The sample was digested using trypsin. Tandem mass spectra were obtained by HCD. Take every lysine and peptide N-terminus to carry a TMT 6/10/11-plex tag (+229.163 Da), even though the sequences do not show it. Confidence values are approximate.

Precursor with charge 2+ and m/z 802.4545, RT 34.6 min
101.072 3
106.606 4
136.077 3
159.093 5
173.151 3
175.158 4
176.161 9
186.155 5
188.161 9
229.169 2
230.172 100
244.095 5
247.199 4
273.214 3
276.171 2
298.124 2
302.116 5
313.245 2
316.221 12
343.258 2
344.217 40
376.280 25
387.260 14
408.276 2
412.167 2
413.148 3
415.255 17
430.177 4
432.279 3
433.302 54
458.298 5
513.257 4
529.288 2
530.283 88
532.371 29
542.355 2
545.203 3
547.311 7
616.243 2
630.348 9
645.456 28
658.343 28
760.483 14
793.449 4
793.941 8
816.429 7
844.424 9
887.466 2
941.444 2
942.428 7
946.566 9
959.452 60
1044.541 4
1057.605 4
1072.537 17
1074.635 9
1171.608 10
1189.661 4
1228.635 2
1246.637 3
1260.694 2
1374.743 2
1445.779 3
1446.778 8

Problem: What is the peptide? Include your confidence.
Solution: NADQWDIVGK
Conf.: 99%

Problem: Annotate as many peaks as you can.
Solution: immonium Q = 101.072, immonium W = 159.093, tag ion = 230.172, int. DQ = 244.095, int. WD = 302.116, a1 = 316.221, b1 = 344.217, y1 = 376.280, a2 = 387.260, b2 = 415.255, int. DQW = 430.177, y2 = 433.302, b3-NH3 = 513.257, b3 = 530.283, y3 = 532.371, int. DQWD = 545.203, a4 = 630.348, y4 = 645.456, b4 = 658.343, y5 = 760.483, prec-H2O²⁺ = 793.449, prec-NH3²⁺ = 793.941, a5 = 816.429, b5 = 844.424, b6-H2O = 941.444, b6-NH3 = 942.428, y6 = 946.566, b6 = 959.452, a7 = 1044.541, y7-NH3 = 1057.605, b7 = 1072.537, y7 = 1074.635, b8 = 1171.608, y8 = 1189.661, b9 = 1228.635, y9 = 1260.694